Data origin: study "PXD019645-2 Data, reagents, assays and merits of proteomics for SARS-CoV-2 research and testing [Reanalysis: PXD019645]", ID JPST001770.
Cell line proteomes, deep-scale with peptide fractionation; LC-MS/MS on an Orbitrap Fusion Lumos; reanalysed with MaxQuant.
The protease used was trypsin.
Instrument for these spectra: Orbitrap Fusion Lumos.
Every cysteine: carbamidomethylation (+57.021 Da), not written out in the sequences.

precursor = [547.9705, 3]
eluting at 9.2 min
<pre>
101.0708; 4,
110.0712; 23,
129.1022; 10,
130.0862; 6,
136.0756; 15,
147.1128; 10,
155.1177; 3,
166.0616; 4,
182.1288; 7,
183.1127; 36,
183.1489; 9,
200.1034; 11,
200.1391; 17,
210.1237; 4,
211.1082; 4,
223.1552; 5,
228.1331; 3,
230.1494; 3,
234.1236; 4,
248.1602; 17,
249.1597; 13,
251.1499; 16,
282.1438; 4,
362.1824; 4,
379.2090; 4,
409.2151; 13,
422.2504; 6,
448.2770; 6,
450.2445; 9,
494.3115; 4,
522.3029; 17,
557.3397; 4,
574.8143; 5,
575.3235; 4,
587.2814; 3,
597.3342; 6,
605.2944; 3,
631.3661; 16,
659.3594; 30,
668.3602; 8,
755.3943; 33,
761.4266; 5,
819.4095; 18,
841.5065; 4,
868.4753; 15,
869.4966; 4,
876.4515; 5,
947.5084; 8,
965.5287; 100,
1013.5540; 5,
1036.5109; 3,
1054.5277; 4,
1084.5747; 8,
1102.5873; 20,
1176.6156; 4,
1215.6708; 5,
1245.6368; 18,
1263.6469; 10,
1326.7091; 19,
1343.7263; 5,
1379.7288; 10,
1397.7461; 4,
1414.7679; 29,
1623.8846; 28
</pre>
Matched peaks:
147.1128,y1
248.1602,y2
448.2770,y4
668.3602,y6
755.3943,y7
868.4753,y8
965.5287,y9
1102.5873,y10
1215.6708,y11
1343.7263,y12
1414.7679,y13
228.1331,b2
129.1022,y1-H2O
130.0862,y1-NH3
230.1494,y2-H2O
1084.5747,y10-H2O
1326.7091,y12-NH3
1397.7461,y13-NH3
210.1237,b2-H2O
211.1082,b2-NH3
282.1438,b3-NH3
409.2151,b4-H2O
522.3029,b5-H2O
659.3594,b6-H2O
869.4966,b8-H2O
1013.5540,b10-H2O
1176.6156,b11-H2O
1263.6469,b12-H2O
101.0708,a1
200.1391,a2
200.1034,internal-AQ
223.1552,internal-LH-CO
251.1499,internal-LH
379.2090,internal-QLH
450.2445,internal-AQLH
605.2944,internal-PLSGYS
110.0712,immonium H
136.0756,immonium Y
Proposed peptide: QVAQLHPLSGYSITK
How sure: high, 99%
Mods: none | Theoretical neutral mass: 1640.8886 Da | Share of listed intensity explained: 69% | Cleavages seen: 11 of 14 | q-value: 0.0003